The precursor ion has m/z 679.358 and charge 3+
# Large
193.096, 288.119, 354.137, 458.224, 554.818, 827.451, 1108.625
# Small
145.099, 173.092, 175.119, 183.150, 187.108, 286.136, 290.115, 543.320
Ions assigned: 145.099 = a2+, 173.092 = b2+, 175.119 = y1+, 288.119 = b3+, 458.224 = b5+, 554.818 = y10++, 827.451 = y7+, 1108.625 = y10+
Proposed peptide: TADVAVGGEGAPLAPIYHAAR (fairly confident)
Modified residues: none | Bonds covered: 6 of 20 | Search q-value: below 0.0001 | Species: Caulobacter vibrioides | Precursor neutral mass: 2035.052 Da

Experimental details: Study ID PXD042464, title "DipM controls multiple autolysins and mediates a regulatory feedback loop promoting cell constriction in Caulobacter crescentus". Sample origin: Caulobacter vibrioides. Experimental condition: strain: NA1000 derivative; material: cells; extract: anti-FLAG co-immunoprecipitation after formaldehyde crosslinking. The enzyme used for digestion was trypsin. Spectra from Q Exactive Plus, fragmentation method HCD.